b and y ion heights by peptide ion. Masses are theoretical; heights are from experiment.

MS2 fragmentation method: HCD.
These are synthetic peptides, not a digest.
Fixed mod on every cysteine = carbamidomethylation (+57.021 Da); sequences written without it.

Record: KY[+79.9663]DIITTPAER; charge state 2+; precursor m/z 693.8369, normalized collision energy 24
175.119 130 y_1
372.132 120 b_2
472.251 649 y_4
487.159 230 b_3
573.299 350 y_5
600.243 380 b_4
674.347 999 y_6
713.327 609 b_5
787.431 689 y_7
814.375 210 b_6
900.515 240 y_8
915.422 350 b_7
1015.542 150 y_9
1212.555 120 b_10
1258.572 300 y_10

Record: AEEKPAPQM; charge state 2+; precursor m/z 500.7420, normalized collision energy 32
150.058 522 y_1
201.087 766 b_2
278.117 67 y_2
330.130 89 b_3
362.187 244 b_7²⁺
375.170 621 y_3
543.260 333 y_5
555.277 144 b_5
626.314 999 b_6
671.354 222 y_6
723.367 111 b_7
800.397 533 y_7
851.426 222 b_8

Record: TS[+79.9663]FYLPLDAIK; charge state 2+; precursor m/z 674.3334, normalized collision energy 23
147.113 60 y_1
260.197 30 y_2
269.053 90 b_2
331.234 30 y_3
416.122 40 b_3
446.261 30 y_4
540.310 30 y_9²⁺
559.345 10 y_5
579.185 120 b_4
656.398 999 y_6
692.269 70 b_5
769.482 340 y_7
932.545 270 y_8
1079.614 110 y_9
1088.470 10 b_9

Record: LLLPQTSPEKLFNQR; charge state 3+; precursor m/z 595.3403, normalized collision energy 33
175.119 20 y_1
227.175 589 b_2
303.178 10 y_2
340.259 30 b_3
403.238 10 y_6²⁺
417.220 40 y_3
516.285 70 y_8²⁺
559.801 40 y_9²⁺
564.289 90 y_4
610.325 110 y_10²⁺
674.354 100 y_11²⁺
677.373 90 y_5
722.881 999 y_12²⁺
779.423 250 y_13²⁺
805.468 40 y_6
835.965 30 y_14²⁺
934.510 10 y_7
1031.563 170 y_8
1118.595 70 y_9
1219.643 110 y_10
1347.702 20 y_11

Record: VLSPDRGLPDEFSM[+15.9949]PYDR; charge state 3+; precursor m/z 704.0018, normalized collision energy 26
175.119 50 y_1
213.160 270 b_2
275.635 40 y_4²⁺
300.192 80 b_3
349.152 20 y_5²⁺
392.668 40 y_6²⁺
419.743 10 b_8²⁺
466.203 30 y_7²⁺
550.262 340 y_4
590.304 30 b_11²⁺
636.764 130 y_10²⁺
663.838 20 b_12²⁺
697.297 80 y_5
707.354 20 b_13²⁺
784.329 170 y_6
799.867 20 y_13²⁺
838.478 140 b_8
857.380 20 y_14²⁺
905.907 310 y_15²⁺
931.398 70 y_7
949.423 999 y_16²⁺
968.443 10 b_17²⁺
1005.965 110 y_17²⁺
1050.558 20 b_10
1060.440 40 y_8
1175.467 20 y_9
1179.600 70 b_11
1272.520 30 y_10
1326.669 20 b_12

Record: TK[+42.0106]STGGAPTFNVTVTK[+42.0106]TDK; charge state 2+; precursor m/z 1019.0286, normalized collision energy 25
262.140 20 y_2
272.160 210 b_2
359.193 120 b_3
363.187 60 y_3
460.240 30 b_4
517.262 20 b_5
533.293 50 y_4
574.283 20 b_6
634.341 210 y_5
645.320 200 b_7
696.872 60 y_12²⁺
732.391 10 y_13²⁺
733.409 60 y_6
834.457 130 y_7
839.936 20 y_16²⁺
843.421 20 b_9
883.452 110 y_17²⁺
933.525 40 y_8
968.505 30 y_18²⁺
990.489 30 b_10
1047.568 100 y_9
1194.636 50 y_10
1203.600 40 b_12
1295.684 20 y_11
1304.648 20 b_13
1392.737 999 y_12
1403.717 30 b_14
1463.774 70 y_13
1520.796 90 y_14
1577.817 120 y_15
1678.865 80 y_16
1765.897 130 y_17

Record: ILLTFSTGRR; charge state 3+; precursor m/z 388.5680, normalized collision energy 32
175.119 320 y_1
227.175 240 b_2
245.148 10 y_4²⁺
288.664 40 y_5²⁺
362.198 200 y_6²⁺
412.722 470 y_7²⁺
469.264 999 y_8²⁺
489.289 40 y_4
525.806 450 y_9²⁺
576.321 130 y_5
723.390 90 y_6
824.437 80 y_7

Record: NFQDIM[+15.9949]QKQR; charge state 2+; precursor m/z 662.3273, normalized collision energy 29
175.119 300 y_1
262.119 470 b_2
303.178 450 y_2
390.177 340 b_3
410.229 100 y_6²⁺
431.272 180 y_3
467.742 110 y_7²⁺
505.204 390 b_4
531.772 639 y_8²⁺
559.331 290 y_4
605.306 629 y_9²⁺
618.288 50 b_5
706.366 430 y_5
765.324 30 b_6
819.451 460 y_6
934.477 999 y_7
1062.536 779 y_8
1149.536 50 b_9